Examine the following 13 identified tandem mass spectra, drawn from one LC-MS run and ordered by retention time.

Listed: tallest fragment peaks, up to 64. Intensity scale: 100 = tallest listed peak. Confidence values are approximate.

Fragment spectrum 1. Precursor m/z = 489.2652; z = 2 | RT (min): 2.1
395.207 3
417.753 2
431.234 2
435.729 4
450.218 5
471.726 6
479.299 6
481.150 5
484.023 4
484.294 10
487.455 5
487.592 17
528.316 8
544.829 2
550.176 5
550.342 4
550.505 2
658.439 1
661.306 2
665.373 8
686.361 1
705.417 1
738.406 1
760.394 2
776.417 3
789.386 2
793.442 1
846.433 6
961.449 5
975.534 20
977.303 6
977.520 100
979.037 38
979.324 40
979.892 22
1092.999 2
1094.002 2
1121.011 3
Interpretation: SPQHPNKGL
Reliability: 90%
Modified residues: none
Molecular formula: C42H68N14O13
Monoisotopic mass: 976.5090 Da
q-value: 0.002
Organism: Homo sapiens
Matched peaks: 528.316 [y5] | 665.373 [y6 +H] | 793.442 [y7 +Q] | 450.218 [b4] | 661.306 [b6 +PN] | 789.386 [b7 +K] | 395.207 [b7²⁺] | 846.433 [b8 +G] | 776.417 [y7-NH3] | 977.520 [precursor]

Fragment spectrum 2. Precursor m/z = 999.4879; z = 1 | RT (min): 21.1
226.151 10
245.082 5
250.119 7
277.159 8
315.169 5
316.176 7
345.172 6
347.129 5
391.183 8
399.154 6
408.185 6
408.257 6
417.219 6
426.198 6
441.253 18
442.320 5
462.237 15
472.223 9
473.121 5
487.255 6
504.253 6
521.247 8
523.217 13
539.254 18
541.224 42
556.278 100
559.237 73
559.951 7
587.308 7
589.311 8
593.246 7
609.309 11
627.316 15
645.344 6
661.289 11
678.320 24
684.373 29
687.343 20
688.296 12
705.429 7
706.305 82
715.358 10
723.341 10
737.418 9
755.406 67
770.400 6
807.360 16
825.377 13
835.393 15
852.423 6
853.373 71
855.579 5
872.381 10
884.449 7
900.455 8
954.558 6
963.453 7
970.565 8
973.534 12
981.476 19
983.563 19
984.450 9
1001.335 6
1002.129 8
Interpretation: EDAKDFFK
Reliability: 99%
Modified residues: none
Molecular formula: C46H66N10O15
Monoisotopic mass: 998.4709 Da
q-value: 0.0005
Organism: Homo sapiens
Matched peaks: 441.253 [y3 +FFK] | 556.278 [y4 +D] | 684.373 [y5 +K] | 755.406 [y6 +A] | 559.237 [b5] | 706.305 [b6 +F] | 853.373 [b7 +F] | 539.254 [y4-NH3] | 852.423 [y7-H2O] | 426.198 [b4-H2O] | 541.224 [b5-H2O] | 688.296 [b6-H2O] | 678.320 [a6] | 825.377 [a7] | 981.476 [precursor-H2O] | 315.169 [internal DAK] | 462.237 [internal AKDF]

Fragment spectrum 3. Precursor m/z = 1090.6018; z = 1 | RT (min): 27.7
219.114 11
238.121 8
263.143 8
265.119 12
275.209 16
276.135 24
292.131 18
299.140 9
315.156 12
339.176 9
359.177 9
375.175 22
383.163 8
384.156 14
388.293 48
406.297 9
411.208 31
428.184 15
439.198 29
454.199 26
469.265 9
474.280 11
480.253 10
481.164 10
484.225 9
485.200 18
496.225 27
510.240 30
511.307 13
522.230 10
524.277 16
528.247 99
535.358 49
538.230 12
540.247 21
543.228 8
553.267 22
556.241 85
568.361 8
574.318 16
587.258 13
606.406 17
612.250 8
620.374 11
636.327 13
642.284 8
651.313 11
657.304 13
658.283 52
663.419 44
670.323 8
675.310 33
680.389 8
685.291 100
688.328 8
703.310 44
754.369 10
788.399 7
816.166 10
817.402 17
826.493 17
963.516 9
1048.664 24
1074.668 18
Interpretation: TYYGAFIKK
Reliability: 99%
Modified residues: none
Molecular formula: C54H79N11O13
Monoisotopic mass: 1089.5859 Da
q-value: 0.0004
Matched peaks: 275.209 [y2 +KK] | 388.293 [y3 +I] | 535.358 [y4 +F] | 606.406 [y5 +A] | 663.419 [y6 +G] | 826.493 [y7 +Y] | 265.119 [b2 +TY] | 428.184 [b3 +Y] | 485.200 [b4 +G] | 556.241 [b5 +A] | 703.310 [b6 +F] | 538.230 [b5-H2O] | 685.291 [b6-H2O] | 528.247 [a5] | 675.310 [a6] | 276.135 [internal GAF] | 292.131 [internal YGA] | 384.156 [internal YYG] | 439.198 [internal YGAF]

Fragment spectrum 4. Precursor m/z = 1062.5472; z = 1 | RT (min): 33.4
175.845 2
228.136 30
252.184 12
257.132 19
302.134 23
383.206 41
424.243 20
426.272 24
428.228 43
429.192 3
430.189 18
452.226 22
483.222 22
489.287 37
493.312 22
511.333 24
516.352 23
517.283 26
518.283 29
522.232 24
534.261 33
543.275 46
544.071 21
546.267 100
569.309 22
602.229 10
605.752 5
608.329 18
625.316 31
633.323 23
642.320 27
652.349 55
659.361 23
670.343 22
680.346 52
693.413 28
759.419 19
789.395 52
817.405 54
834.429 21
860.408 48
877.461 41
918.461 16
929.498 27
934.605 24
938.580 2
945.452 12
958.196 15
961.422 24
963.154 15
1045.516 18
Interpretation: GQAFLYHQV
Reliability: 99%
Modified residues: none
Molecular formula: C50H71N13O13
Monoisotopic mass: 1061.5294 Da
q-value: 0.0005
Organism: Homo sapiens
Matched peaks: 383.206 [y3 +HQV] | 546.267 [y4 +Y] | 659.361 [y5 +L] | 877.461 [y7 +AF] | 257.132 [b3 +GQA] | 517.283 [b5 +FL] | 680.346 [b6 +Y] | 817.405 [b7 +H] | 945.452 [b8 +Q] | 228.136 [y2-H2O] | 642.320 [y5-NH3] | 789.395 [y6-NH3] | 489.287 [a5] | 652.349 [a6] | 1045.516 [precursor-NH3] | 429.192 [internal YHQ]

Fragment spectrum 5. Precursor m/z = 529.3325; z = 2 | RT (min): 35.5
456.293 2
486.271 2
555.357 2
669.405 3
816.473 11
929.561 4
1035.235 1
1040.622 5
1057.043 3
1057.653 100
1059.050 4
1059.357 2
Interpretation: KIFNVAIPR
Reliability: 99%
Modified residues: none
Molecular formula: C50H84N14O11
Monoisotopic mass: 1056.6444 Da
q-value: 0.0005
Organism: Homo sapiens
Matched peaks: 456.293 [y4] | 555.357 [y5 +V] | 669.405 [y6 +N] | 816.473 [y7 +F] | 929.561 [y8 +I] | 486.271 [b4-NH3] | 1057.653 [precursor]

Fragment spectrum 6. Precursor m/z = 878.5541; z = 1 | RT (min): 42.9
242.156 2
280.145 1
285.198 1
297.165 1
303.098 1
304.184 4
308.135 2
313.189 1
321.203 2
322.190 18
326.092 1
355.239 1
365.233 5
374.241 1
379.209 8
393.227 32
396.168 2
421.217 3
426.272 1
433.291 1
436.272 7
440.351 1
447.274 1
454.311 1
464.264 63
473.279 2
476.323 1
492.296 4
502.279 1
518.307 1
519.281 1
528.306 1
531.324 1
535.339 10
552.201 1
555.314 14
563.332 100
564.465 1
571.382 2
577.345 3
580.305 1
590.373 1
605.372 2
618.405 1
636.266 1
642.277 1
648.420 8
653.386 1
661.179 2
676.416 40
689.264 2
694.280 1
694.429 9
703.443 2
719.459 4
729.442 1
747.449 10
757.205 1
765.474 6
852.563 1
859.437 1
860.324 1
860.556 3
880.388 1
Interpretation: ALHAAVIAI
Reliability: 99%
Modified residues: none
Molecular formula: C41H71N11O10
Monoisotopic mass: 877.5385 Da
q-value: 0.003
Matched peaks: 694.429 [y7] | 322.190 [b3 +ALH] | 393.227 [b4 +A] | 464.264 [b5 +A] | 563.332 [b6 +V] | 676.416 [b7 +I] | 747.449 [b8 +A] | 729.442 [b8-H2O] | 365.233 [a4] | 436.272 [a5] | 535.339 [a6] | 648.420 [a7] | 719.459 [a8] | 242.156 [internal AAV] | 280.145 [internal HAA] | 355.239 [internal AAVI] | 379.209 [internal HAAV]

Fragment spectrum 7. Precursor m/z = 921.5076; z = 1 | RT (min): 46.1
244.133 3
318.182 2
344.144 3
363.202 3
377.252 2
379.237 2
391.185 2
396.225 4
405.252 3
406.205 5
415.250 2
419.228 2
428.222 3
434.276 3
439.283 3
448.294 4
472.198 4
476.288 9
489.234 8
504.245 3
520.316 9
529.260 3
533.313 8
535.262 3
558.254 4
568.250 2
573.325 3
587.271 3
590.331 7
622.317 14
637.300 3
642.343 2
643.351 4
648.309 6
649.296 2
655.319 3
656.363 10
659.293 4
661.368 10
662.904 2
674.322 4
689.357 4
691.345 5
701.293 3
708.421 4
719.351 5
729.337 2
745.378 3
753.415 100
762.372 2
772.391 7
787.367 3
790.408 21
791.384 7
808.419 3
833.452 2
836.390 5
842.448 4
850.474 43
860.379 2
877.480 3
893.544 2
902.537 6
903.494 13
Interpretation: APPPLGGAEL
Reliability: 99%
Modified residues: none
Molecular formula: C42H68N10O13
Monoisotopic mass: 920.4967 Da
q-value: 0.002
Organism: Homo sapiens
Matched peaks: 656.363 [y7] | 753.415 [y8 +P] | 850.474 [y9 +P] | 363.202 [b4] | 476.288 [b5 +L] | 533.313 [b6 +G] | 590.331 [b7 +G] | 661.368 [b8 +A] | 790.408 [b9 +E] | 448.294 [a5] | 903.494 [precursor-H2O] | 396.225 [internal PLGGA] | 405.252 [internal PPPL]

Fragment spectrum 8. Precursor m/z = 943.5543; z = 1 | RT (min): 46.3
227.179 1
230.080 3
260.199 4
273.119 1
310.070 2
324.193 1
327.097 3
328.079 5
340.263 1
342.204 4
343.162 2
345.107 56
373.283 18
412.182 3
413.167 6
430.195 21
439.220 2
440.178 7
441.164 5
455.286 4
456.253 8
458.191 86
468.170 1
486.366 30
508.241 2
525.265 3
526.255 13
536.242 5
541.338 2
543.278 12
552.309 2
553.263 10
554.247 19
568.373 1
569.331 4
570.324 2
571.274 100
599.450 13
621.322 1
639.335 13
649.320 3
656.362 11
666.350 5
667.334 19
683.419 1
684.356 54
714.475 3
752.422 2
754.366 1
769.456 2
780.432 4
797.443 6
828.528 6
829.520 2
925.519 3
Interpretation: DNDILLIK
Reliability: 99%
Modified residues: none
Molecular formula: C42H74N10O14
Monoisotopic mass: 942.5386 Da
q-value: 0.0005
Matched peaks: 260.199 [y2 +IK] | 373.283 [y3 +L] | 486.366 [y4 +L] | 599.450 [y5 +I] | 714.475 [y6 +D] | 828.528 [y7 +N] | 230.080 [b2 +DN] | 345.107 [b3 +D] | 458.191 [b4 +I] | 571.274 [b5 +L] | 684.356 [b6 +L] | 797.443 [b7 +I] | 440.178 [b4-H2O] | 441.164 [b4-NH3] | 553.263 [b5-H2O] | 554.247 [b5-NH3] | 666.350 [b6-H2O] | 667.334 [b6-NH3] | 780.432 [b7-NH3] | 430.195 [a4] | 543.278 [a5] | 656.362 [a6] | 769.456 [a7] | 227.179 [internal IL] | 340.263 [internal ILL] | 342.204 [internal DIL] | 343.162 [internal NDI] | 455.286 [internal DILL] | 456.253 [internal NDIL] | 829.520 [y7 13C]

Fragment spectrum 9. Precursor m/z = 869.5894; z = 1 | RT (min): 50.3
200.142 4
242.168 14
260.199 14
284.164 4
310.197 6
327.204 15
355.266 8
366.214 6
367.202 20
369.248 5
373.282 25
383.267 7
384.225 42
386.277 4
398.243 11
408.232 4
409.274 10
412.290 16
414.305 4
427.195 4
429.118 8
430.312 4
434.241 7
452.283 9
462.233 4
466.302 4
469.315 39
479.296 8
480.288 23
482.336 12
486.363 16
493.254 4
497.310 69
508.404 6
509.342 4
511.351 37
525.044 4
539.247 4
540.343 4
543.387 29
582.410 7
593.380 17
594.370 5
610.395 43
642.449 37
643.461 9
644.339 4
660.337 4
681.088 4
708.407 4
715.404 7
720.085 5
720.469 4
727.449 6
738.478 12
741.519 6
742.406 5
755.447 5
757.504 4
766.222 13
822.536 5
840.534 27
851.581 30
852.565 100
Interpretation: QVVGILKI
Reliability: 99%
Modified residues: none
Molecular formula: C41H76N10O10
Monoisotopic mass: 868.5746 Da
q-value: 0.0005
Organism: Homo sapiens
Matched peaks: 260.199 [y2 +KI] | 373.282 [y3 +L] | 486.363 [y4 +I] | 543.387 [y5 +G] | 642.449 [y6 +V] | 741.519 [y7 +V] | 327.204 [b3 +QVV] | 384.225 [b4 +G] | 497.310 [b5 +I] | 610.395 [b6 +L] | 738.478 [b7 +K] | 355.266 [y3-H2O] | 366.214 [b4-H2O] | 367.202 [b4-NH3] | 479.296 [b5-H2O] | 480.288 [b5-NH3] | 720.469 [b7-H2O] | 200.142 [a2] | 469.315 [a5] | 851.581 [precursor-H2O] | 852.565 [precursor-NH3] | 369.248 [internal VVGI] | 383.267 [internal VGIL] | 412.290 [internal GILK] | 643.461 [y6 13C]

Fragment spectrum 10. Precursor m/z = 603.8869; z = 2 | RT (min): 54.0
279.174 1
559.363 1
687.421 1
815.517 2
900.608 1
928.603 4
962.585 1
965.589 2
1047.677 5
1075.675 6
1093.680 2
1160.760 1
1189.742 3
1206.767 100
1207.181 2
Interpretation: KLFQGKILFI
Reliability: 90%
Modified residues: none
Molecular formula: C61H99N13O12
Monoisotopic mass: 1205.7536 Da
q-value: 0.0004
Organism: Homo sapiens
Matched peaks: 279.174 [y2 +FI] | 965.589 [y8] | 815.517 [b7] | 928.603 [b8 +L] | 1075.675 [b9 +F] | 900.608 [a8] | 1047.677 [a9] | 1206.767 [precursor]

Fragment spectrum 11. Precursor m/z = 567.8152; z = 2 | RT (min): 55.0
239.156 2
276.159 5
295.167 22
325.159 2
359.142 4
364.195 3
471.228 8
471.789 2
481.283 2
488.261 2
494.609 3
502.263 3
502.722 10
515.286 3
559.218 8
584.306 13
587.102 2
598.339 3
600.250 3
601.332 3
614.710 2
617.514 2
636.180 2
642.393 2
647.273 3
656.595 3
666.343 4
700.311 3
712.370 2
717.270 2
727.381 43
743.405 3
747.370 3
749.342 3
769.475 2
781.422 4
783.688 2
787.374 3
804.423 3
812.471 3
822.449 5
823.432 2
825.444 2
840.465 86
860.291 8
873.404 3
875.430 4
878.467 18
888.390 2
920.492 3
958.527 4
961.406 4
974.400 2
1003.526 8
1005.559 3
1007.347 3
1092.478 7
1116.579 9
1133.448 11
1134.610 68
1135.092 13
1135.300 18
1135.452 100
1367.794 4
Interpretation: KQPPFEIYL
Reliability: 99%
Modified residues: none
Molecular formula: C56H83N11O14
Monoisotopic mass: 1133.6121 Da
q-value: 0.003
Organism: Homo sapiens
Matched peaks: 295.167 [y2 +YL] | 781.422 [y6] | 878.467 [y7 +P] | 598.339 [b5] | 727.381 [b6 +E] | 364.195 [b6²⁺] | 840.465 [b7 +I] | 1003.526 [b8 +Y] | 502.263 [b8²⁺] | 666.343 [y5-H2O] | 239.156 [b2-H2O] | 822.449 [b7-H2O] | 823.432 [b7-NH3] | 812.471 [a7] | 1134.610 [precursor] | 471.228 [internal PPFE] | 584.306 [internal PPFEI] | 747.370 [internal PPFEIY]

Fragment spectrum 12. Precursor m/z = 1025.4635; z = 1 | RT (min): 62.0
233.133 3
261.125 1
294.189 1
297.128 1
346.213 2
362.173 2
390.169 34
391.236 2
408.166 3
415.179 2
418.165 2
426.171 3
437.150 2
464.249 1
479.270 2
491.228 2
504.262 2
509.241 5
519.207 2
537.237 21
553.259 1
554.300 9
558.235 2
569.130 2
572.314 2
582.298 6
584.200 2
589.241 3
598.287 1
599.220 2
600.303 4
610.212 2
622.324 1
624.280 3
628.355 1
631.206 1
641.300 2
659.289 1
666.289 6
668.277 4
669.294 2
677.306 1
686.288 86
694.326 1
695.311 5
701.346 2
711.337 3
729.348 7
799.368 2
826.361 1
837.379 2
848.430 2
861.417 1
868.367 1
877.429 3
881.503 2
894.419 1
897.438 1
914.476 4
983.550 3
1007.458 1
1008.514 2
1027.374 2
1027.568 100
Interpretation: EPIPYEFM
Reliability: 99%
Modified residues: none
Molecular formula: C49H68N8O14S
Monoisotopic mass: 1024.4576 Da
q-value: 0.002
Organism: Homo sapiens
Matched peaks: 297.128 [y2 +FM] | 426.171 [y3 +E] | 589.241 [y4 +Y] | 686.288 [y5 +P] | 799.368 [y6 +I] | 600.303 [b5] | 729.348 [b6 +E] | 408.166 [y3-H2O] | 668.277 [y5-H2O] | 582.298 [b5-H2O] | 711.337 [b6-H2O] | 572.314 [a5] | 701.346 [a6] | 1007.458 [precursor-H2O] | 390.169 [internal PYE] | 537.237 [internal PYEF]

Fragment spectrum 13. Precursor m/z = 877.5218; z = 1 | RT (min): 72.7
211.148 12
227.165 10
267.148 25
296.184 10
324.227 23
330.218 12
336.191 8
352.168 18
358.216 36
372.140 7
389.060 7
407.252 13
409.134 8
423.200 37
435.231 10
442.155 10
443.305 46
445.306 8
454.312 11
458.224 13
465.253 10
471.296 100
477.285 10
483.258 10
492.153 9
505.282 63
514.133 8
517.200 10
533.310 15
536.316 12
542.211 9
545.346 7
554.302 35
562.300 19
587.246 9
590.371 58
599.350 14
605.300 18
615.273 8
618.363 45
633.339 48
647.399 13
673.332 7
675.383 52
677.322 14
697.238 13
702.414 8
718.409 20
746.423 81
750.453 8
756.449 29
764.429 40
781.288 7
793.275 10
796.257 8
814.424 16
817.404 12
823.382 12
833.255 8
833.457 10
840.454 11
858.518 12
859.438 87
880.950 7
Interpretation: LPIFFGAL
Reliability: 99%
Modified residues: none
Molecular formula: C46H68N8O9
Monoisotopic mass: 876.5109 Da
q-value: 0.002
Organism: Homo sapiens
Matched peaks: 554.302 [y5] | 764.429 [y7 +PI] | 324.227 [b3 +LPI] | 471.296 [b4 +F] | 618.363 [b5 +F] | 675.383 [b6 +G] | 746.423 [b7 +A] | 443.305 [a4] | 590.371 [a5] | 647.399 [a6] | 352.168 [internal FFG] | 358.216 [internal PIF] | 423.200 [internal FFGA] | 465.253 [internal IFFG] | 505.282 [internal PIFF] | 562.300 [internal PIFFG] | 633.339 [internal PIFFGA]

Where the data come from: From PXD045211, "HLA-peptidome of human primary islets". The sample comes from Homo sapiens. Sample details: material: pancreatic islets; clinical group: non-diabetic donor; treatment: none (untreated); extract: HLA class I-bound peptides (W6/32 immunoprecipitation). Which protease was used? None; the peptides were measured undigested. Note that the instrument was timsTOF SCP.